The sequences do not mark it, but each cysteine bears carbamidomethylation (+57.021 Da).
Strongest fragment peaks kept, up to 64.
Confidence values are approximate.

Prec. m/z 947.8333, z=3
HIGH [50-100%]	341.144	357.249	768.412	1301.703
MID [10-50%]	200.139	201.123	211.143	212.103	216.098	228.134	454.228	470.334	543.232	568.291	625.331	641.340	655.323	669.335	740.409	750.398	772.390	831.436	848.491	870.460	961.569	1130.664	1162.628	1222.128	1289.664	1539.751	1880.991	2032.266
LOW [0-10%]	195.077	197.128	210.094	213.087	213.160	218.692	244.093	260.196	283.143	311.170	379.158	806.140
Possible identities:
1. ISSLMHVPPSLFTEPNEISQYLPIK as its M+1 isotope (90%)
Modified residues: none | Calculated mass: 2839.4830 Da | Matched intensity: 67% | Observed mass: 2840.478 Da (M+1 peak) | Residues the ladder does not order: I1-S2, S3-H6, P8-L11, F12-E14, P15-E17, S19-Y21, I24-K25
Fragment matches:
| m/z | ion |
|---|---|
| 260.196 | y2 |
| 357.249 | y3 |
| 470.334 | y4 |
| 848.491 | y7 |
| 961.569 | y8 |
| 1301.703 | y11 |
| 201.123 | b2 |
| 669.335 | b6 |
| 768.412 | b7 |
| 1162.628 | b11 |
| 831.436 | y14-NH3^2+ |
| 750.398 | b7-H2O |
| 641.340 | a6 |
| 740.409 | a7 |
| 197.128 | internal VP |
| 211.143 | internal LP |
| 212.103 | internal PN |
| 216.098 | internal SQ |
| 244.093 | internal NE |
| 341.144 | internal EPN |
| 379.158 | internal SQY |
| 454.228 | internal PNEI |

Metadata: The biological material was derived from Homo sapiens. The sample: material: colon mucosa biopsy; clinical group: rheumatoid arthritis, gastrointestinal healthy; method: label-free LC-MS/MS, Q Exactive Plus, positive DDA. Peptides were produced with trypsin as the protease. Fragmentation by HCD.